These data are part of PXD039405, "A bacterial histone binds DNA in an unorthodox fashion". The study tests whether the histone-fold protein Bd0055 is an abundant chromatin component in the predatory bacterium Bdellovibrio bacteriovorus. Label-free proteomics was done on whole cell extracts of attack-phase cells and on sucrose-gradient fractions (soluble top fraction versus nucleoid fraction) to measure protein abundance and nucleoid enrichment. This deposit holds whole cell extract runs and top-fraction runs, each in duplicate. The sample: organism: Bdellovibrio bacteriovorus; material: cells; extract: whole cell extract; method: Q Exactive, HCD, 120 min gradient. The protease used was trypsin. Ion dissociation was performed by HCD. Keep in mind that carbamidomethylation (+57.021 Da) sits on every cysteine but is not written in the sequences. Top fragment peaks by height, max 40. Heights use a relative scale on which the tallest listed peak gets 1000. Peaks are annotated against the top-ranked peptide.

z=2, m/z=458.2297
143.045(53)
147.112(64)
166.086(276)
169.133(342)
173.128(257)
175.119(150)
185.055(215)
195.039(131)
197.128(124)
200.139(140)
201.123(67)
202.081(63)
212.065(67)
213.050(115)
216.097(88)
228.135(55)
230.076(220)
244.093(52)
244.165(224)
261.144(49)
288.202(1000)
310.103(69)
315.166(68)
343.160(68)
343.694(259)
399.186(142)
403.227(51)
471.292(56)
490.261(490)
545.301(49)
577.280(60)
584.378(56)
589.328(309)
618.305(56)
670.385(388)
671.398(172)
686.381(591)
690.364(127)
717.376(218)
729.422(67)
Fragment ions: 175.119 [y1 +R], 288.202 [y2 +I], 403.227 [y3 +D], 490.261 [y4 +S], 589.328 [y5 +V], 686.381 [y6 +P], 343.694 [y6^2], 230.076 [b2 +DN], 212.065 [b2-H2O], 213.050 [b2-NH3], 310.103 [b3-NH3], 202.081 [a2], 169.133 [internal PV-CO], 197.128 [internal PV], 399.186 [internal PVSD]
Peptide candidates:
1) DNPVSDIR (confidence 0.99)
Modifications: none | Cleavages seen: 6 of 7 | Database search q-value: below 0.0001